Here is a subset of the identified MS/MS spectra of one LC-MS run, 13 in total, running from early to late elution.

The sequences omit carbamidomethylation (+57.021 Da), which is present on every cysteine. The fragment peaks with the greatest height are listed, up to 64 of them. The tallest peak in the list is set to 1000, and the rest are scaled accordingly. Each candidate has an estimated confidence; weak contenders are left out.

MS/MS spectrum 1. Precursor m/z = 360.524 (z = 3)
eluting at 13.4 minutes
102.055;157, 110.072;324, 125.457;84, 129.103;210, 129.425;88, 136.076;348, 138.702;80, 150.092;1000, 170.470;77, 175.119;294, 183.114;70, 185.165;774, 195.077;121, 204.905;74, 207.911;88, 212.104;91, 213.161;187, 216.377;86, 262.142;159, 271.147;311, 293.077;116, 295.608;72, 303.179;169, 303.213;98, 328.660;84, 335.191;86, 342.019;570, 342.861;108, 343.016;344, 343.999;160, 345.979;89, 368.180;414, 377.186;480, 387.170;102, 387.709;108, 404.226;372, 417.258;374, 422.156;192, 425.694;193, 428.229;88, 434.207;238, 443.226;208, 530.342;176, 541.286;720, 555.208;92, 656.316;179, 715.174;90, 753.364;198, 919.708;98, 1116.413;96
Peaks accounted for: 175.119 [y1], 303.179 [y3], 404.226 [y4], 541.286 [y5], 271.147 [y5++], 656.316 [y6], 328.660 [y6++], 753.364 [y7], 377.186 [y7++], 434.207 [y8++], 213.161 [b2], 262.142 [y5-H2O++], 368.180 [y7-H2O++], 425.694 [y8-NH3++], 185.165 [a2], 212.104 [int NP], 110.072 [imm H]
Peptide call: VINPDHTAGR
ID confidence: 99%
Other contenders: none found

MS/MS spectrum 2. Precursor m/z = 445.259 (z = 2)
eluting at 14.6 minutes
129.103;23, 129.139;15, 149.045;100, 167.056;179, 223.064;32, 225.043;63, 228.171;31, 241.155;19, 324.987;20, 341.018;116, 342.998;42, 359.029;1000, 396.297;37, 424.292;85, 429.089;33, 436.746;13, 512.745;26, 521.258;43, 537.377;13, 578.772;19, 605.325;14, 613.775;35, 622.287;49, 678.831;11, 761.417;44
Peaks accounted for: 605.325 [y5], 761.417 [y7], 436.746 [precursor-NH3++]
Peptide call: KGVSELTR
ID confidence: 90%
Other contenders: none found

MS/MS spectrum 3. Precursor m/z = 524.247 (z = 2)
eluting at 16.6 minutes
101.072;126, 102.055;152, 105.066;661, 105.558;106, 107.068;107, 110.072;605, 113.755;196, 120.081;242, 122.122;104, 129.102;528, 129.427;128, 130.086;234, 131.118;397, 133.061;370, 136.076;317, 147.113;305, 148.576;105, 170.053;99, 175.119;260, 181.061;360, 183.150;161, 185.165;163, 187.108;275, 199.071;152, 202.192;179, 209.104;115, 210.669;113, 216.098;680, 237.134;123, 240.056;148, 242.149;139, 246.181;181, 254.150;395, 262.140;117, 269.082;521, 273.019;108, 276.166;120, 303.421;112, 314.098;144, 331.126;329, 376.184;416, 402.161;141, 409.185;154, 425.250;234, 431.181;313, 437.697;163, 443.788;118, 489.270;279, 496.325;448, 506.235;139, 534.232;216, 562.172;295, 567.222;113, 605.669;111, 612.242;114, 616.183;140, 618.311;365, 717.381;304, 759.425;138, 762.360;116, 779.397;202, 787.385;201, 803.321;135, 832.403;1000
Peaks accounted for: 147.113 [y1], 262.140 [y2], 376.184 [y4], 489.270 [y5], 618.311 [y6], 717.381 [y7], 832.403 [y8], 216.098 [b2], 331.126 [b3], 129.102 [y1-H2O], 130.086 [y1-NH3], 199.071 [b2-NH3], 314.098 [b3-NH3], 101.072 [imm Q], 102.055 [imm E]
Peptide call: SQDVELGGDK
ID confidence: 90%
Other contenders: none found

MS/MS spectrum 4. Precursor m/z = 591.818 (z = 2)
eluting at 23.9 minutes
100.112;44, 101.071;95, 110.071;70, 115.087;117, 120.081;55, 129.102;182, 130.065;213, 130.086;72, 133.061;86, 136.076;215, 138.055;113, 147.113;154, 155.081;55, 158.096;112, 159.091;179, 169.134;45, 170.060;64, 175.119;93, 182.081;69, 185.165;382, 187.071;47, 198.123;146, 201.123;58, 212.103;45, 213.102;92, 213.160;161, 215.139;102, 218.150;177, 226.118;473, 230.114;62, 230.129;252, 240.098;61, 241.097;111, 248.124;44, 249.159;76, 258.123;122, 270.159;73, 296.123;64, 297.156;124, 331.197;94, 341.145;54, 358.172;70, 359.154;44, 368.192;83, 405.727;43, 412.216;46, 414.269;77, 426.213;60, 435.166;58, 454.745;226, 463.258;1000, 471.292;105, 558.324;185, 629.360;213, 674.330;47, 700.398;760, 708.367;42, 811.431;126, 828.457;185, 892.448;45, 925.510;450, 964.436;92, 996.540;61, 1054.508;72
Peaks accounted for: 147.113 [y1], 218.150 [y2], 414.269 [y4], 471.292 [y5], 558.324 [y6], 629.360 [y7], 700.398 [y8], 828.457 [y9], 925.510 [y10], 463.258 [y10++], 996.540 [y11], 258.123 [b2], 129.102 [y1-H2O], 130.086 [y1-NH3], 201.123 [y2-NH3], 811.431 [y9-NH3], 405.727 [y9-H2O++], 454.745 [y10-NH3++], 230.129 [a2], 155.081 [int GP], 198.123 [int PQ-CO], 212.103 [int AAS-H2O], 226.118 [int PQ], 230.114 [int AAS], 297.156 [int APQ], 358.172 [int QAAS], 368.192 [int APQA], 101.071 [imm Q], 159.091 [imm W]
Peptide call: WAPQAASGPVAK
ID confidence: 99%
Other contenders: none found

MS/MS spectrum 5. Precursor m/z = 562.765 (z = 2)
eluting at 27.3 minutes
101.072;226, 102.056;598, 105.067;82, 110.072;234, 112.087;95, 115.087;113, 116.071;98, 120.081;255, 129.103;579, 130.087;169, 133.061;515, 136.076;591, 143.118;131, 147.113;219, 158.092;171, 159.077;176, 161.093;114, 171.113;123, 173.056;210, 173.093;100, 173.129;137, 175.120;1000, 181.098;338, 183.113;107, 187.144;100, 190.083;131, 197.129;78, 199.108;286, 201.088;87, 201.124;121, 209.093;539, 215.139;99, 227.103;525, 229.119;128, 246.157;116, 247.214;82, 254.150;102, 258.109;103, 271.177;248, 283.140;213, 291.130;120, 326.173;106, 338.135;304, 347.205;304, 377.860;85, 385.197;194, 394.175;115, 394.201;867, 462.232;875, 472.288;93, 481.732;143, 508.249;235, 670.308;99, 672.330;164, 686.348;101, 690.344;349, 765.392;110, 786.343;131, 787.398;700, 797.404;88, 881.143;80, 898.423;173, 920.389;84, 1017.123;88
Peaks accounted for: 175.120 [y1], 246.157 [y2], 347.205 [y3], 462.232 [y4], 690.344 [y6], 787.398 [y7], 394.201 [y7++], 209.093 [b2], 338.135 [b3], 158.092 [y1-NH3], 672.330 [y6-H2O], 385.197 [y7-H2O++], 898.423 [y8-H2O], 181.098 [a2], 173.093 [int TA], 199.108 [int PE-CO], 201.124 [int EV-CO], 227.103 [int PE], 229.119 [int EV], 326.173 [int PEV], 101.072 [imm Q], 102.056 [imm E], 112.087 [imm R-NH3]
Peptide call: [-17.0265]-QPEPEVDTAR
ID confidence: 99%
Other contenders: none found

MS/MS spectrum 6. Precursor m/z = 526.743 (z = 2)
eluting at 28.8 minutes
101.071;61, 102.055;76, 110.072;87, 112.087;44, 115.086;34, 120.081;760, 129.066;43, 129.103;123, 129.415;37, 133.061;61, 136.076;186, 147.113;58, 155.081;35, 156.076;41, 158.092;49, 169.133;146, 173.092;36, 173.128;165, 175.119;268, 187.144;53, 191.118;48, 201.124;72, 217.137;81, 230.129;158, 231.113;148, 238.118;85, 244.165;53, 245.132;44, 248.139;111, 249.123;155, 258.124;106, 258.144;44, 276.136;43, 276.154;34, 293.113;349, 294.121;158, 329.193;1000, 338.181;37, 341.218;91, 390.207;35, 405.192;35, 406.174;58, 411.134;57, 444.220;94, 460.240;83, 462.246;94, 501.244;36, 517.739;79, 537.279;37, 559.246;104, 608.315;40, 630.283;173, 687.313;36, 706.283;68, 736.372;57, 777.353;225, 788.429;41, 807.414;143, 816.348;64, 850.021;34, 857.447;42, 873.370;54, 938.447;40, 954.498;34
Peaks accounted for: 175.119 [y1], 329.193 [y3], 444.220 [y4], 559.246 [y5], 630.283 [y6], 777.353 [y7], 276.136 [b2], 158.092 [y1-NH3], 258.124 [b2-H2O], 405.192 [b3-H2O], 406.174 [b3-NH3], 706.283 [b6-H2O], 101.071 [a1], 248.139 [a2], 517.739 [precursor-H2O++], 155.081 [int PG], 112.087 [imm R-NH3], 120.081 [imm F]
Peptide call: QFFADDPGR
ID confidence: 99%
Other contenders: none found

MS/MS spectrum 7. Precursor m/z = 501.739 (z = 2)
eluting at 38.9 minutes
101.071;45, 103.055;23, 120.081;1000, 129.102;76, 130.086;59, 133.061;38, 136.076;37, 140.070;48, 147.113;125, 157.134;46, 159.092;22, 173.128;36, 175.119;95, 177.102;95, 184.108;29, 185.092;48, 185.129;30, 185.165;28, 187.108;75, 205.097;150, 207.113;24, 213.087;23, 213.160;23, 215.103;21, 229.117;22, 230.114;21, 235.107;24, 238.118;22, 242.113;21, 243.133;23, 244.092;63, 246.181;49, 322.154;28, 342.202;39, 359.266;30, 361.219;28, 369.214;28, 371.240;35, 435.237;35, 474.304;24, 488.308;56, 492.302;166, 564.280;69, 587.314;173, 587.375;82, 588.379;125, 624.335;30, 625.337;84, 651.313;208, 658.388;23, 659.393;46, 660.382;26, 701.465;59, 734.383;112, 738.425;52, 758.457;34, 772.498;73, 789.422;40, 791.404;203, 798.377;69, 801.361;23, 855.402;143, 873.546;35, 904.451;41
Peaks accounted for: 175.119 [y1], 322.154 [y2], 435.237 [y3], 564.280 [y4], 651.313 [y5], 798.377 [y6], 855.402 [y7], 205.097 [b2], 371.240 [y3-CH4SO], 587.314 [y5-CH4SO], 734.383 [y6-CH4SO], 791.404 [y7-CH4SO], 177.102 [a2], 207.113 [int FS-CO], 235.107 [int FS], 243.133 [int EI], 120.081 [imm F]
Peptide call: FGFSEIM[+15.9949]R
ID confidence: 99%
Other contenders: none found
Apparently also in the isolation window: VDEWISVR/2 at m/z 502.26, with 215.103 [b2], 361.219 [y3], 474.304 [y4], 660.382 [y5], 789.422 [y6], 904.451 [y7]

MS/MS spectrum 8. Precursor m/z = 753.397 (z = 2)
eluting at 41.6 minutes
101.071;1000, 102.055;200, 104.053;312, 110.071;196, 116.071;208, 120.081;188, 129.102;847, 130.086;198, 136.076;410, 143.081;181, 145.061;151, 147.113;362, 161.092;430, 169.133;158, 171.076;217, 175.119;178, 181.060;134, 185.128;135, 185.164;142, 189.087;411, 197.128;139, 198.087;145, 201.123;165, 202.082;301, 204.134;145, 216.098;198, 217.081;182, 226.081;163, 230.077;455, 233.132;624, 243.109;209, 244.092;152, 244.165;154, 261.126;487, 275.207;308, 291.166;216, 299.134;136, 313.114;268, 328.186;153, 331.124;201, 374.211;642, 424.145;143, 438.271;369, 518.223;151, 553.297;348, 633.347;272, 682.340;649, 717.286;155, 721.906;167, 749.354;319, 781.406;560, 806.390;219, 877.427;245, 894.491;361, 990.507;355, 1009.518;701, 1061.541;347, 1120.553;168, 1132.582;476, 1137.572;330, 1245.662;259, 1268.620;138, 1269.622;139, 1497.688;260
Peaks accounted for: 147.113 [y1], 204.134 [y2], 291.166 [y3], 749.354 [y7], 877.427 [y8], 990.507 [y9], 1061.541 [y10], 1132.582 [y11], 1245.662 [y12], 261.126 [b2], 374.211 [b3], 129.102 [y1-H2O], 130.086 [y1-NH3], 197.128 [b2-CH4SO], 233.132 [a2], 101.071 [imm Q], 102.055 [imm E], 104.053 [imm M]
Peptide call: M[+15.9949]LLAAIQTEEVSGK
ID confidence: 99%
Other contenders: none found

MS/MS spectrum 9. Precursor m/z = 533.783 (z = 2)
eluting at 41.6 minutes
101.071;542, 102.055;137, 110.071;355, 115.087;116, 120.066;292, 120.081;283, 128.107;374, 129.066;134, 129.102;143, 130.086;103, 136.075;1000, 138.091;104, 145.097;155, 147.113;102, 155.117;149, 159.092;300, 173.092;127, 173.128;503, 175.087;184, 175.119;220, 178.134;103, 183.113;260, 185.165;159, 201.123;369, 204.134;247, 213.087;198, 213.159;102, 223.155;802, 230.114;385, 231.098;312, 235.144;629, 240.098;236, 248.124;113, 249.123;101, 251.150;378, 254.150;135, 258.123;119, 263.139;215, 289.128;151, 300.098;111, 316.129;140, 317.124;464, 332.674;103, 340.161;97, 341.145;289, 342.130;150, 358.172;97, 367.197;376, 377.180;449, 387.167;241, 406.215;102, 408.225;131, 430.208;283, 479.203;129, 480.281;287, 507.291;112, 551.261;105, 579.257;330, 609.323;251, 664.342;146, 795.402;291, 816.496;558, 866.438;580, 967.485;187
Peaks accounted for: 147.113 [y1], 204.134 [y2], 367.197 [y3], 480.281 [y4], 609.323 [y5], 795.402 [y6], 866.438 [y7], 967.485 [y8], 201.123 [b2], 129.102 [y1-H2O], 130.086 [y1-NH3], 183.113 [b2-H2O], 254.150 [b3-H2O], 173.128 [a2], 387.167 [int AWE], 102.055 [imm E], 136.075 [imm Y], 159.092 [imm W]
Peptide call: VTAWELYGK
ID confidence: 99%
Other contenders: none found

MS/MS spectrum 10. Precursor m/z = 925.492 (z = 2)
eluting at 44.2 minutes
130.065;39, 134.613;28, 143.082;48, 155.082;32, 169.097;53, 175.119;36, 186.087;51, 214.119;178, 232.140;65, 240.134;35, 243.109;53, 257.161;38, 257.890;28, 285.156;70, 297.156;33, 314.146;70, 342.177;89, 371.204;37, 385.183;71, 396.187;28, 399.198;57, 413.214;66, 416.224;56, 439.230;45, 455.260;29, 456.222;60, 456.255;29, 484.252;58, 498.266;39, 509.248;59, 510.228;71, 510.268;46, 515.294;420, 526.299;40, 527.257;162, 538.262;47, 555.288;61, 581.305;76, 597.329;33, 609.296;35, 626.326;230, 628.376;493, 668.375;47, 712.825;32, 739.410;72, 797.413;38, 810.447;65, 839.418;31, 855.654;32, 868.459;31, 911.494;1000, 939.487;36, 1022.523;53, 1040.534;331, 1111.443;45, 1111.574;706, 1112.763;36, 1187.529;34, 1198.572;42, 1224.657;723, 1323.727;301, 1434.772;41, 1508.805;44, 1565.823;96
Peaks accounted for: 175.119 [y1], 232.140 [y2], 515.294 [y5], 628.376 [y6], 911.494 [y9], 1040.534 [y10], 1111.574 [y11], 1224.657 [y12], 1323.727 [y13], 1508.805 [y15], 1565.823 [y16], 143.082 [b2], 214.119 [b3], 285.156 [b4], 342.177 [b5], 399.198 [b6], 527.257 [b7], 626.326 [b8], 739.410 [b9], 810.447 [b10], 939.487 [b11], 498.266 [y5-NH3], 797.413 [y8-NH3], 1022.523 [y10-H2O], 509.248 [b7-H2O], 510.228 [b7-NH3], 609.296 [b8-NH3], 257.161 [a4], 371.204 [a6], 169.097 [int PA], 186.087 [int GQ], 243.109 [int GGQ], 314.146 [int AGGQ]
Peptide call: AAAAGGQVIAEPADIPSVGR
ID confidence: 99%
Other contenders: none found

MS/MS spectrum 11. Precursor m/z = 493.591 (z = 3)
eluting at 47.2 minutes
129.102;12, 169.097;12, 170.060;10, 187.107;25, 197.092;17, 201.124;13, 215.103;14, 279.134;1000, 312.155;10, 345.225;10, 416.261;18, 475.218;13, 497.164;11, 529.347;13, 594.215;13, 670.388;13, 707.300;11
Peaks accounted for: 345.225 [y3], 416.261 [y4], 529.347 [y5], 497.164 [b4], 594.215 [b5], 707.300 [b6]
Peptide call: DHEDPLAATIALGR
ID confidence: 90%
Other contenders: none found

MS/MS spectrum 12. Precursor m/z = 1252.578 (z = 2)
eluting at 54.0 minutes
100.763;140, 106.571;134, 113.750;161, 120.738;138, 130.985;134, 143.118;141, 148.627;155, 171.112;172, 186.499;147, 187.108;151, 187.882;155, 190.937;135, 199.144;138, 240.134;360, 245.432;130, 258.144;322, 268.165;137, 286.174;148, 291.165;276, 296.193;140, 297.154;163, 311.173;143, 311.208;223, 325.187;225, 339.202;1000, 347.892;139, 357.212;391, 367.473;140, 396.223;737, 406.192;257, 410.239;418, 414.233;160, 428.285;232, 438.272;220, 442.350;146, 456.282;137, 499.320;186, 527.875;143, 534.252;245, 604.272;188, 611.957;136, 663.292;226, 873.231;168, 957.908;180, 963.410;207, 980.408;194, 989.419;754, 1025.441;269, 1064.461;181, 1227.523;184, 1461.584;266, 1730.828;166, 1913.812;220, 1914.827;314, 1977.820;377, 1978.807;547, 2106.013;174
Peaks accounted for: 291.165 [y3], 406.192 [y4], 534.252 [y5], 663.292 [y6], 963.410 [y8], 1064.461 [y9], 1227.523 [y10], 1461.584 [y12], 1977.820 [y18], 989.419 [y18++], 171.112 [b2], 258.144 [b3], 357.212 [b4], 456.282 [b5], 1913.812 [y18-CH4SO], 980.408 [y18-H2O++], 240.134 [b3-H2O], 339.202 [b4-H2O], 438.272 [b5-H2O], 143.118 [a2], 428.285 [a5], 187.108 [int SV], 199.144 [int VV], 268.165 [int VAP], 286.174 [int SVV], 297.154 [int APAG], 1914.827 [y18-CH4SO isotope], 1978.807 [y18 isotope]
Peptide call: GISVVAPAGGAYSM[+15.9949]YTNWEQDGSK
ID confidence: 99%
Other contenders: none found

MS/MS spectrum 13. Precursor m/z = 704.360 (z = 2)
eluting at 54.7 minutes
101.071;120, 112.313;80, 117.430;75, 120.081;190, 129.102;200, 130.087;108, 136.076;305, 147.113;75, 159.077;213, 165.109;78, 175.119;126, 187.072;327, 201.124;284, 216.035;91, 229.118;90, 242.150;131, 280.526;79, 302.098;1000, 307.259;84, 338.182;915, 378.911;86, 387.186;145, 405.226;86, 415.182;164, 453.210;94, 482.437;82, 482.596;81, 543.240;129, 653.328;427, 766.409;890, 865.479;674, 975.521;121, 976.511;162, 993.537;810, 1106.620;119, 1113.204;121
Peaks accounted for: 175.119 [y1], 338.182 [y2], 453.210 [y3], 653.328 [y5], 766.409 [y6], 865.479 [y7], 993.537 [y8], 1106.620 [y9], 187.072 [b2], 302.098 [b3], 415.182 [b4], 543.240 [b5], 975.521 [y8-H2O], 976.511 [y8-NH3], 159.077 [a2], 387.186 [a4], 201.124 [int LS], 229.118 [int DI], 242.150 [int IQ], 101.071 [imm Q], 136.076 [imm Y]
Peptide call: DADIQVLSIDYR
ID confidence: 99%
Other contenders: none found

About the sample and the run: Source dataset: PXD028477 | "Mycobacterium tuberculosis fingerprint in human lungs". Organisms in this study: Homo sapiens and Mycobacterium tuberculosis H37Rv. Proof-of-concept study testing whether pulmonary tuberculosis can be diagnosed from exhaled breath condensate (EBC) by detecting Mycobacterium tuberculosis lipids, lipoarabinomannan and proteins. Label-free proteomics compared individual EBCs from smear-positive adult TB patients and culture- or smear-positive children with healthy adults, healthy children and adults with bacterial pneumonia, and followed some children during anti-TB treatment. Experimental condition: material: exhaled breath condensate; extract: total protein, trypsin digest. Proteins were cut into peptides with trypsin. Measured on Q Exactive HF-X.